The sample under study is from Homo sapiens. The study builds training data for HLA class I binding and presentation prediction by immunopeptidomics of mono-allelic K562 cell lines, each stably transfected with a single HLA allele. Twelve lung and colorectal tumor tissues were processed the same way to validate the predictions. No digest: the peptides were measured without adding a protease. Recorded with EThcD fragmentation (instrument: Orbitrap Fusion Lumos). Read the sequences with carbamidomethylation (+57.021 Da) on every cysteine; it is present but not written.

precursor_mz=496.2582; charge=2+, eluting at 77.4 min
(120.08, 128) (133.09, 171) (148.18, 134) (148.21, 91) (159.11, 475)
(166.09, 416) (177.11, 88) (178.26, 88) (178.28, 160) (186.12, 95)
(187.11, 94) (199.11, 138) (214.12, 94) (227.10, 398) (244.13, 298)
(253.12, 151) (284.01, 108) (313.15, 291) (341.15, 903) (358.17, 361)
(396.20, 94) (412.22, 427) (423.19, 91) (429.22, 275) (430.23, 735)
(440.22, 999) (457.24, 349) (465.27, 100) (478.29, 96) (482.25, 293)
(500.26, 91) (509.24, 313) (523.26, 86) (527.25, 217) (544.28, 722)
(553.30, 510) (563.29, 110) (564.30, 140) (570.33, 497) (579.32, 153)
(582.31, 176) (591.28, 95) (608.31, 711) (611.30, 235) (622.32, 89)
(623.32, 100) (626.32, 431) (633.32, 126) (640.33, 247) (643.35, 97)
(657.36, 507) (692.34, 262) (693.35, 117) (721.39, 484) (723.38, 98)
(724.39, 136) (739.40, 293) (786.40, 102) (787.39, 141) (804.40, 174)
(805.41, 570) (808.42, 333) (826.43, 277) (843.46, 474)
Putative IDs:
1. SVPENVLSF	firm, 99%
Modifications: none | Formula: C45H70N10O15 | Theoretical neutral mass: 990.5022 Da | Mass error: -0.4 ppm | Intensity explained: 66% | Cleavages seen: 7 of 8 | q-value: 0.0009 | Precursor neutral mass: 990.502 Da
Identified fragments:
120.08 → imm F
159.11 → a2
166.09 → y1
186.12 → int(NV-CO)
187.11 → b2
199.11 → int(PE-CO)
214.12 → int(NV)
227.10 → int(PE)
253.12 → y2
341.15 → int(PEN)
429.22 → c4-H
430.23 → c4
440.22 → int(VPEN)
465.27 → y4
509.24 → b5-H2O
527.25 → b5
544.28 → c5
553.30 → int(PENVL)
563.29 → z5
564.30 → z5+H
579.32 → y5
608.31 → b6-H2O
626.32 → b6
640.33 → int(PENVLS)
643.35 → c6
692.34 → z6
693.35 → z6+H
721.39 → b7-H2O
739.40 → b7
805.41 → y7
808.42 → b8-H2O
826.43 → b8
843.46 → c8